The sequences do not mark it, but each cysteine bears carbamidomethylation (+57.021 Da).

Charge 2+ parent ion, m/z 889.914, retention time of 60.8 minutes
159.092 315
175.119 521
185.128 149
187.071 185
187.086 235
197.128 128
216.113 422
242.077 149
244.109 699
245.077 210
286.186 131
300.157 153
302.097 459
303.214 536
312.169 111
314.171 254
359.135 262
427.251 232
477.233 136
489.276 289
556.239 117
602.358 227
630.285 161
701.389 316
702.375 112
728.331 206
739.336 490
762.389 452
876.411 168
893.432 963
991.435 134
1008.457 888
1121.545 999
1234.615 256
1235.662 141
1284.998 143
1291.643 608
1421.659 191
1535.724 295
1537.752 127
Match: GWDEGLLDMCIGEKR, probability 99%
Mods: only the fixed ones
Molecular formula: C75H119N21O25S2
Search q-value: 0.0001
Order not fixed by the main ion series: G1-W2, G12-E13
Fragment annotation:
159.092: imm(W)
175.119: y1
187.071: internal-EG
216.113: a2
244.109: b2
245.077: internal-DE
286.186: y2-NH3
300.157: internal-EGL
302.097: internal-DEG
303.214: y2
359.135: b3
489.276: y4
602.358: y5
762.389: y6
876.411: y7-NH3
893.432: y7
991.435: y8-NH3
1008.457: y8
1121.545: y9
1234.615: y10
1291.643: y11
1535.724: y13

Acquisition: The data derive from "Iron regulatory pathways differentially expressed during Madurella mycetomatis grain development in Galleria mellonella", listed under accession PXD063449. Source organism: Madurella mycetomatis. Sample conditions: strain: MM55; material: mycelia; treatment: iron limitation; time: 7 days; medium: iron-deplete yeast nitrogen base with glucose and glutamine, pH 6.5; extract: SDS lysate, FASP tryptic digest. The digest was prepared with trypsin. Acquired on Q Exactive with HCD.